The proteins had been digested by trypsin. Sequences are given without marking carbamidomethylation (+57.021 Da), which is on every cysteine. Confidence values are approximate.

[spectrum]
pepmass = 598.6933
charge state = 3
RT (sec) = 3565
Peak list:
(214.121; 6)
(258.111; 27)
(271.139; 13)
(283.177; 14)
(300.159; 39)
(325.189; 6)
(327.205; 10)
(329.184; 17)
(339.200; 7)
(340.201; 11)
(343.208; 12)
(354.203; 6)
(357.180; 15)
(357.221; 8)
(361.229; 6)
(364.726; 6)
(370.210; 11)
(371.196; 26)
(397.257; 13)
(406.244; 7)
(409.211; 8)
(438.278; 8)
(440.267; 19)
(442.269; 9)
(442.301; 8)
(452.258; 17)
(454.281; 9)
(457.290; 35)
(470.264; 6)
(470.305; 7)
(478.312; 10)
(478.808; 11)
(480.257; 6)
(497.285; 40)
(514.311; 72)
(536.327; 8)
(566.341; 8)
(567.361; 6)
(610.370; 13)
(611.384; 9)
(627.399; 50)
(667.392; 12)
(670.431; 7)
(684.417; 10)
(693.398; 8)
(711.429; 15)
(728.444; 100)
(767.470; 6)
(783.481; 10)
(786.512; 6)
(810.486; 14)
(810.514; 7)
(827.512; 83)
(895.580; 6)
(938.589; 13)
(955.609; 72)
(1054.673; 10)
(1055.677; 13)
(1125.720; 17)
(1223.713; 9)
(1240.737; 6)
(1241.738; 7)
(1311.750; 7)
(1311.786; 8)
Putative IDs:
- GVNVLADAVKVTLGPKGR: very high, 99%
Elemental formula: C79H140N24O23
Monoisotopic mass: 1793.0523 Da
Precursor mass error: +3.2 ppm
Cleavages seen: 13 of 17
Neutral mass: 1793.058 Da
Order not fixed by the main ion series: G1-N3, P15-G17
Annotated peaks: 214.121 -> int(VN) | 258.111 -> int(ADA) | 271.139 -> b3 | 283.177 -> int(GPK) | 300.159 -> int(LAD) | 327.205 -> int(NVL) | 340.201 -> int(GPKG) | 343.208 -> y3-NH3 | 357.180 -> int(ADAV) | 364.726 -> y7²⁺ | 370.210 -> b4 | 371.196 -> int(LADA) | 440.267 -> y4-NH3 | 442.301 -> int(KVTL) | 457.290 -> y4 | 478.312 -> y9²⁺ | 497.285 -> y5-NH3 | 514.311 -> y5 | 536.327 -> b6-H2O | 610.370 -> y6-NH3 | 627.399 -> y6 | 728.444 -> y7 | 810.486 -> b17²⁺ | 827.512 -> y8 | 938.589 -> y9-NH3 | 955.609 -> y9 | 1054.673 -> y10 | 1055.677 -> y10 M+1 | 1125.720 -> y11 | 1223.713 -> y12-NH3 | 1240.737 -> y12 | 1241.738 -> y12 M+1 | 1311.786 -> y13